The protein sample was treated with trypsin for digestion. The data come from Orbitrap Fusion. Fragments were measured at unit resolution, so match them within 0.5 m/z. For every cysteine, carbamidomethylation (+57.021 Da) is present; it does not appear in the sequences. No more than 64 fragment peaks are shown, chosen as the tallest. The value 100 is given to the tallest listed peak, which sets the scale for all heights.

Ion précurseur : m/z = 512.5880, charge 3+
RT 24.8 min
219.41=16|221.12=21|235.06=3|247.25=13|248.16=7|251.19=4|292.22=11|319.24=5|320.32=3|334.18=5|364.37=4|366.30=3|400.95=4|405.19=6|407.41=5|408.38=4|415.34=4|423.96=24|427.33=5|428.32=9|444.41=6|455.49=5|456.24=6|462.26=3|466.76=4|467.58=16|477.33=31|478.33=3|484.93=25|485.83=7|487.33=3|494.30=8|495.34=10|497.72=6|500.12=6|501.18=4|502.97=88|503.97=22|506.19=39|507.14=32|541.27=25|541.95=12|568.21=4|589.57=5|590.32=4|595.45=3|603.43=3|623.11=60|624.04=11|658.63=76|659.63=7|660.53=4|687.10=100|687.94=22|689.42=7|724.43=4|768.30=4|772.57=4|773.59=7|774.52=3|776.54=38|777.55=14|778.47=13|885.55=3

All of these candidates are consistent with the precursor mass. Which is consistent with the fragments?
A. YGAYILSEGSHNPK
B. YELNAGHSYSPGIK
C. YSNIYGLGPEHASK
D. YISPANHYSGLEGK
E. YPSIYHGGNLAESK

A fits best. b and y ions with a match: 15 for A, 4 for B, 4 for C, 4 for D and 4 for E.

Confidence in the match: 0.99
Fragment assignments: 221.12 is b2+; 292.22 is b3+; 428.32 is y8++; 477.33 is y4-H2O+; 484.93 is y9++; 495.34 is y4+; 541.27 is y10++; 568.21 is b5+; 623.11 is y11++; 658.63 is y12++; 687.10 is y13++